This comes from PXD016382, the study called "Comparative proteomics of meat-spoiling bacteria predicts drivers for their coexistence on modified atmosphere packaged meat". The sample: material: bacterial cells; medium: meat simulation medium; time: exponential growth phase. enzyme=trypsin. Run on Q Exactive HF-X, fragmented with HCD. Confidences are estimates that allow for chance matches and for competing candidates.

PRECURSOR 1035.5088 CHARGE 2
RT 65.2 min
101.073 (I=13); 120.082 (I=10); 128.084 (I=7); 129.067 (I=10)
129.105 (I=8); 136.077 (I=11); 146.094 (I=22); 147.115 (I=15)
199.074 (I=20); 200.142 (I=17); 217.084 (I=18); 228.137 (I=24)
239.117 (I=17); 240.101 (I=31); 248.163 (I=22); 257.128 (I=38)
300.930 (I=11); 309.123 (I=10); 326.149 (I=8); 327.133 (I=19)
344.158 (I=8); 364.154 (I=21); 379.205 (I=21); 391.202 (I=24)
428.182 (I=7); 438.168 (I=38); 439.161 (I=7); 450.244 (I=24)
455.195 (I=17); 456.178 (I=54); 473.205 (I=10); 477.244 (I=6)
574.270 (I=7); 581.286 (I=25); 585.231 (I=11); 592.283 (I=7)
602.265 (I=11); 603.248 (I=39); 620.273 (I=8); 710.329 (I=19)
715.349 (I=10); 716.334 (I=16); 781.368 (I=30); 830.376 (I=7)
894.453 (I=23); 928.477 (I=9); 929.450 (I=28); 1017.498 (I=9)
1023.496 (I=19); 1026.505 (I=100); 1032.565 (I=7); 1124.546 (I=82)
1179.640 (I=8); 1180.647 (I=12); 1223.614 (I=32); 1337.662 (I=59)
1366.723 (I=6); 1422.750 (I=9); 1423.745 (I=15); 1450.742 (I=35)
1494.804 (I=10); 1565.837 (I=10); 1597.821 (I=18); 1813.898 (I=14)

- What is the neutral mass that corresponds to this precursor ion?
  The m/z less the proton mass (1.00728), all multiplied by 2, is 2069.003 Da.

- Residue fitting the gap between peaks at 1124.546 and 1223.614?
  A difference of 99.068 is observed; it matches valine (V), residue mass 99.068.

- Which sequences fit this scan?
  - QQSEFLNVTELAEMAMTK (0.99)

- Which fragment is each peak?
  {"a(1)": 101.073, "imm(F)": 120.082, "y(1)-H2O": 129.105, "y(1)": 147.115, "int. SE-H2O": 199.074, "int. SE": 217.084, "b(2)-H2O": 239.117, "b(2)-NH3": 240.101, "y(2)": 248.163, "b(2)": 257.128, "b(3)-H2O": 326.149, "b(3)-NH3": 327.133, "b(3)": 344.158, "int. SEF": 364.154, "y(3)": 379.205, "y(4)": 450.244, "b(4)-H2O": 455.195, "b(4)-NH3": 456.178, "b(4)": 473.205, "y(5)": 581.286, "a(5)": 592.283, "b(5)-H2O": 602.265, "b(5)-NH3": 603.248, "b(5)": 620.273, "y(6)": 710.329, "b(6)-H2O": 715.349, "b(6)-NH3": 716.334, "y(7)": 781.368, "b(7)-NH3": 830.376, "y(8)": 894.453, "b(8)-NH3": 929.450, "y(9)": 1023.496, "p-H2O^2+": 1026.505, "y(10)": 1124.546, "y(11)": 1223.614, "y(12)": 1337.662, "y(13)": 1450.742, "y(14)": 1597.821, "y(16)": 1813.898}
Another precursor seems to contribute: NIYLAAGWFSDTQEVLLK/2 at m/z 1034.55, with b(2) 228.137, b(3) 391.202, y(9) 1032.565, y(10) 1179.640, y(12) 1422.750